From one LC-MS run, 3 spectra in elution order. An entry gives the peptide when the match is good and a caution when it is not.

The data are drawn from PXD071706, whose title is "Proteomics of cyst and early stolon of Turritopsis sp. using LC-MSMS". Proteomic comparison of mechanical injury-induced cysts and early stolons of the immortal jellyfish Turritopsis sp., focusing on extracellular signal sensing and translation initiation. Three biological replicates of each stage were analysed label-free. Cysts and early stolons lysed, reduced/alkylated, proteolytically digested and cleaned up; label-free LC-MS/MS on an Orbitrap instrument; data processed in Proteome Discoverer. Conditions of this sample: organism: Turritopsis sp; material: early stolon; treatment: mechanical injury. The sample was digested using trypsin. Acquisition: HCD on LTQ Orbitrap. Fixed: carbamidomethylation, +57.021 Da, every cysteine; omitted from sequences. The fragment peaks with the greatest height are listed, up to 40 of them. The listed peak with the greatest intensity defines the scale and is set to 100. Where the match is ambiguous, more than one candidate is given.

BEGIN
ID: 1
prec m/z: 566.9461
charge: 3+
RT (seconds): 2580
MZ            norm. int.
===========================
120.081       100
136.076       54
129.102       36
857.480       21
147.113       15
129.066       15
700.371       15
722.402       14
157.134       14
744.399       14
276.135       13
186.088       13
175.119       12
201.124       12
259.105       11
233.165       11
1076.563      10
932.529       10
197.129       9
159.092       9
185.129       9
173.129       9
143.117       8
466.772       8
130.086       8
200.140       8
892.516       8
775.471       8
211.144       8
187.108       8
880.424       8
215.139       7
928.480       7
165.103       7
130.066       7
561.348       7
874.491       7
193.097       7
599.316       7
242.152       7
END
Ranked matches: unassigned
Observed mass: 1697.816 Da

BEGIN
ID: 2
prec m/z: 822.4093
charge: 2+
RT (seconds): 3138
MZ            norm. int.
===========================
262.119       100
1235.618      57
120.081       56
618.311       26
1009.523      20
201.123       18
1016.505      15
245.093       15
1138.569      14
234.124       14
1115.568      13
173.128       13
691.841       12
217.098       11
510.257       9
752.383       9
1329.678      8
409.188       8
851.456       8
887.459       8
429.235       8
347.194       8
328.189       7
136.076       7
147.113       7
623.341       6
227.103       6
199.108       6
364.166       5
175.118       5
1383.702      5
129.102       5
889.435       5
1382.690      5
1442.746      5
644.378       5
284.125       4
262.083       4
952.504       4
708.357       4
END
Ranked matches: none found
Observed mass: 1642.804 Da

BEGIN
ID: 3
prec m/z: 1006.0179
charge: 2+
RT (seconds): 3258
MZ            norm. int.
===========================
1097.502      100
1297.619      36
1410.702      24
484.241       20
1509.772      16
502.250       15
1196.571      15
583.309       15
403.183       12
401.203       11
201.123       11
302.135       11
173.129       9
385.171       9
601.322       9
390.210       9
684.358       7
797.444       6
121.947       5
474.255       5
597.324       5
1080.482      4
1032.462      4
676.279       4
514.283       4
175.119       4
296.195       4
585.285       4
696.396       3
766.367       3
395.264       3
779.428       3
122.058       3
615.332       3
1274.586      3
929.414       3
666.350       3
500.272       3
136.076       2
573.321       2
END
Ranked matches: unidentified
Observed mass: 2010.021 Da